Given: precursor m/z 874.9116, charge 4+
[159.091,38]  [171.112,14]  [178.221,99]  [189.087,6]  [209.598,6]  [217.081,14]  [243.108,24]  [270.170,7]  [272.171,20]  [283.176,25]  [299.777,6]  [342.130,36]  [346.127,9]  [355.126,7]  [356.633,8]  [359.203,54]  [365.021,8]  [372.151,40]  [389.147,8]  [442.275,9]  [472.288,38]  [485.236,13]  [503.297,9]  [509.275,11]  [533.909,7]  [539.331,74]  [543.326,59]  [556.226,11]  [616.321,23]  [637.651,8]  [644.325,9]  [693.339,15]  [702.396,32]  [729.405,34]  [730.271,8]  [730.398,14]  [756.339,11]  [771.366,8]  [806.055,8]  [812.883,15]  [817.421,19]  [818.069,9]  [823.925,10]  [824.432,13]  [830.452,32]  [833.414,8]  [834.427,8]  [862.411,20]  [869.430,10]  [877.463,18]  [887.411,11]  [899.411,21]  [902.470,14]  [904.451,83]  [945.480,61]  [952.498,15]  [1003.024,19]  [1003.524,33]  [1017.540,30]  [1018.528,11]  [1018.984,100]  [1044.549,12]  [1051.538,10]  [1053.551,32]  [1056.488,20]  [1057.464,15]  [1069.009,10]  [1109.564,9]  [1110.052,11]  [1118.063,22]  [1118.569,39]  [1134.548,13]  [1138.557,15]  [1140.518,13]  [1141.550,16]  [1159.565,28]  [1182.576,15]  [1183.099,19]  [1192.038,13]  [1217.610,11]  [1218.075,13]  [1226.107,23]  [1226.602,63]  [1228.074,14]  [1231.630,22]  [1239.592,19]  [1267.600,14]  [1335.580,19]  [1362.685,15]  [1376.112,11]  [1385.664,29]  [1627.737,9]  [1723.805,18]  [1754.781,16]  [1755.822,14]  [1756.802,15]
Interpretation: NQEIPHK(gg)GAFC(cam)DLVWSDPEDVDTWAISPR
Confidence: 0.99
Modifications: a diglycine remnant of ubiquitin on K7 and carbamidomethylation on C11; Bond coverage: 16 of 28; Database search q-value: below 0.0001; Taxon: Homo sapiens; Precursor neutral mass: 3495.617 Da; Order taken from the database: N1-Q2, P5-D12, W15-D17, P18-E19, P28-R29
Identified fragments: Imm-W at 159.091; b2+ at 243.108; y2+ at 272.171; int. DPE at 342.130; b3-NH3+ at 355.126; y3+ at 359.203; b3+ at 372.151; int. C(cam)DL at 389.147; y4+ at 472.288; b4+ at 485.236; y5+ at 543.326; int. PEDVD at 556.226; y12++ at 693.339; y6+ at 729.405; b12++ at 756.339; b13++ at 812.883; y7+ at 830.452; b14++ at 862.411; y15++ at 887.411; y8+ at 945.480; y9+ at 1044.549; b17++ at 1056.488; y10+ at 1159.565; b23-NH3++ at 1376.112; y12+ at 1385.664; b14+ at 1723.805

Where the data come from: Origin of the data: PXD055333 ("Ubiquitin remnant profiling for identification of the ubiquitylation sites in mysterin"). The sample was obtained from Homo sapiens. The sample: strain: HEK293T; material: cells; genotype: mysterin RZ finger mutant (H4509A) overexpression; extract: K-ε-GG ubiquitin remnant peptide enrichment. The digestion used trypsin. Fragment spectra were generated by HCD and measured on Orbitrap Fusion Lumos.